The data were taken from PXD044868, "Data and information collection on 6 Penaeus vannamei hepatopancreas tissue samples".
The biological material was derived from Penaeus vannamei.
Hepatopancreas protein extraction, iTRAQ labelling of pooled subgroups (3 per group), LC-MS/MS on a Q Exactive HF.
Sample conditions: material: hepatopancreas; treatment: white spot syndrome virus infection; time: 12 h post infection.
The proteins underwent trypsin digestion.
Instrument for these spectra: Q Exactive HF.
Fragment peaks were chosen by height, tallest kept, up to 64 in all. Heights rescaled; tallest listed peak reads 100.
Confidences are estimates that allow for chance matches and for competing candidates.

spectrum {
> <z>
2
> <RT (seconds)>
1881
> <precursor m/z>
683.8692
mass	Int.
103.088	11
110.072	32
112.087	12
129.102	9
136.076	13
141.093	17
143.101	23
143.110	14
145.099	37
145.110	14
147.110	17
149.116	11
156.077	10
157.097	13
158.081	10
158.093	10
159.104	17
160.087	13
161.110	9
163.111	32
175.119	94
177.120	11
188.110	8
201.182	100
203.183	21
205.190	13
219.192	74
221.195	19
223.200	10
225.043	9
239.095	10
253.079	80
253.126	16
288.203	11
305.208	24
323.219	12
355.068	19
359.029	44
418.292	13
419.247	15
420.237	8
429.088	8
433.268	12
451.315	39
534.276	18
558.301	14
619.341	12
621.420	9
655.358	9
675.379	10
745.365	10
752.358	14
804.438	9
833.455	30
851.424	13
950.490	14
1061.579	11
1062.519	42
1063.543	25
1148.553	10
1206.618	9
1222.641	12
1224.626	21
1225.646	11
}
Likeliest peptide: (+304.21)-NDSMVVIER 99%
PTMs: an iTRAQ 8-plex tag on the N-terminus | Error: +0.7 ppm | Intensity explained: 16% | Bond coverage: 5 of 8 | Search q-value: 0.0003 | Neutral mass: 1365.724 Da
Identified fragments:
* 175.119 = y1+
* 833.455 = y7+
* 534.276 = b2+
* 752.358 = b4+
* 950.490 = b6+
* 851.424 = b5+
* 112.087 = Imm-R-NH3
* 158.093 = y1-NH3+